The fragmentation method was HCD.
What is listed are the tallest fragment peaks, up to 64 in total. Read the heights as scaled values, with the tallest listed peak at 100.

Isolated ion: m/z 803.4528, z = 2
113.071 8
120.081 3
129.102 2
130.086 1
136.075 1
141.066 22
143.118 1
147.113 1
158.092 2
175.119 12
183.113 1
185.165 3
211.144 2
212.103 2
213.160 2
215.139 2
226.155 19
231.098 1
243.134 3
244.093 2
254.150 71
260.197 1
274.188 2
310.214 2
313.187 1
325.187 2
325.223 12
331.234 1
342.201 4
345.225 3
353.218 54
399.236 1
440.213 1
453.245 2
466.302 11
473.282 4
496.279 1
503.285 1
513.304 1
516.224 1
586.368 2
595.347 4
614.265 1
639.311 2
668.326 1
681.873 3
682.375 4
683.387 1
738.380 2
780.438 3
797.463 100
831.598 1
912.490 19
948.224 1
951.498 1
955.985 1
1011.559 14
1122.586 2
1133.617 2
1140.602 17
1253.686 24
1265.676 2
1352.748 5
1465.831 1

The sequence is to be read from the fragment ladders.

The precursor m/z of 803.4528 at charge 2+ translates to a neutral mass of 1604.891 Da.

From the C-terminus, the y series, with water plus one proton (19.018) as its origin:
y1 175.119: +156.101 = R
y2 274.188: +99.069 = V
y3 345.225: +71.037 = A
y4 473.282: +128.057 = Q
y5 586.368: +113.086 = L/I
y7 797.463: +211.095 = a gap that may be N + P (this step gives no order)
y8 912.490: +115.027 = D
y9 1011.559: +99.069 = V
y10 1140.602: +129.043 = E
y11 1253.686: +113.084 = L/I
y12 1352.748: +99.062 = V
y13 1465.831: +113.083 = L/I
Beyond the last y ion, up to the whole peptide (MH+): 140.07 = P with the terminal +43.01

b series, N-terminal residue first, counted from a proton (1.007):
b1 141.066: +140.059 = P with the terminal +43.01
b2 254.150: +113.084 = L/I
b3 353.218: +99.068 = V
b4 466.302: +113.084 = L/I
b5 595.347: +129.045 = E
b? 1133.617: +538.270 = residues not identified by this step

That gives [+43.0058]-PLVLEVD[gap 211.095]LQAVR; these steps do not settle the rest. Each L may be isoleucine.

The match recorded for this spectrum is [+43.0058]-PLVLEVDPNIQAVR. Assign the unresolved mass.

- PN: calculated 211.096, observed 211.095
Calculated mass 1604.889 Da; observed 1604.891 Da.

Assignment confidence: very strong, 99%
Ion assignments:
a1 113.071
b1 141.066
y1-NH3 158.092
y1 175.119
int(LV-CO) 185.165
int(PN) 212.103
int(LV) 213.160
int(LE-CO) 215.139
a2 226.155
int(LE) 243.134
b2 254.150
y2 274.188
int(IQA) 313.187
int(PNI) 325.187
a3 325.223
int(VLE) 342.201
y3 345.225
b3 353.218
y7^2 399.236
int(DPNI) 440.213
int(PNIQ) 453.245
b4 466.302
y4 473.282
y5 586.368
b5 595.347
y6-NH3 683.387
y7-NH3 780.438
y7 797.463
y8 912.490
y9 1011.559
y10-H2O 1122.586
b10 1133.617
y10 1140.602
y11 1253.686
y12 1352.748
y13 1465.831